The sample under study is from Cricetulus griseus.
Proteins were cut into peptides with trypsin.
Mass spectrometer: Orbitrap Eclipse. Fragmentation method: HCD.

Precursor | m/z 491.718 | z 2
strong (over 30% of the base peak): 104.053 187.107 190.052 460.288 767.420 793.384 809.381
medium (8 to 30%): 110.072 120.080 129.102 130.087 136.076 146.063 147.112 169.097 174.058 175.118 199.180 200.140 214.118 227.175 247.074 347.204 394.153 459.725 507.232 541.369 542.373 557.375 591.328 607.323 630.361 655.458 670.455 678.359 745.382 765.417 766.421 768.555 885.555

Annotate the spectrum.
175.118 y1+ +R, 347.204 y3+ +TA, 460.288 y4+ +L, 591.328 y5+ +M, 678.359 y6+ +S, 793.384 y7+ +D, 190.052 b1+ +(+42.01)-M(+15.99), 104.053 imm. M

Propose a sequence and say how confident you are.
(+42.01)-M(+15.99)DSMLTAR
Confidence in the match: good
Could also be: (+42.01)-MDSM(+15.99)LTAR (speculative)
The peaks do not settle the modification site.

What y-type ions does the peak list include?
y1, y3, y4, y5, y6 and y7.

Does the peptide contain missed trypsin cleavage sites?
Missed cleavages: none.

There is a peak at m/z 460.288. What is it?
The ion y4+ gives the peak at m/z 460.288; it corresponds to the last 4 residues (LTAR), charge 1+.

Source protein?
Alanine--tRNA ligase (Aars1, G3IG23), residues 1 to 8.